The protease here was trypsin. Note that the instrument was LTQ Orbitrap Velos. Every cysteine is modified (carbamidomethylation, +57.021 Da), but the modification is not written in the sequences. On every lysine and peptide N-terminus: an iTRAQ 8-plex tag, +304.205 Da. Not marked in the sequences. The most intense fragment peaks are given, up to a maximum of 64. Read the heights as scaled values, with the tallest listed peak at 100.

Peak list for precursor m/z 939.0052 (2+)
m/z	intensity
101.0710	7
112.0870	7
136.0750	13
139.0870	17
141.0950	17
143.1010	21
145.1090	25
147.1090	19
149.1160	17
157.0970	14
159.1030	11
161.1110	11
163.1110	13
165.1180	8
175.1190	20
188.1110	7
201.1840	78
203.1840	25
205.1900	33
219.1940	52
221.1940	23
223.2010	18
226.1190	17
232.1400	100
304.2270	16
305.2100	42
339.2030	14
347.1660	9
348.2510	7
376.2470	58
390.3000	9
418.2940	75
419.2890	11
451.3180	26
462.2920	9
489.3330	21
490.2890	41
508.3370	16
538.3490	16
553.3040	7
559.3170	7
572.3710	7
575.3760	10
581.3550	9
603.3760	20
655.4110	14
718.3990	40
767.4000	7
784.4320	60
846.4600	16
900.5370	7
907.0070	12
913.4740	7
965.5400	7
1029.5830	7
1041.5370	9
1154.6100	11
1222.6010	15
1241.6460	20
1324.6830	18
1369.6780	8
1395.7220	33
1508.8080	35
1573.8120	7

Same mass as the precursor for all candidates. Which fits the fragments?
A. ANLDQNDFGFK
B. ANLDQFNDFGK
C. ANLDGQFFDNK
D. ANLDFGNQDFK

Best fit: B
The b and y ions that match come to 8 for A, 10 for B, 5 for C and 5 for D.

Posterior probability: 0.99
Fragment annotation: {"451.32": "y1", "508.34": "y2", "655.41": "y3", "376.25": "b1", "490.29": "b2", "603.38": "b3", "718.40": "b4", "846.46": "b5", "1222.60": "b8", "1369.68": "b9", "348.25": "a1", "462.29": "a2", "575.38": "a3", "101.07": "immonium Q", "305.21": "tag ion"}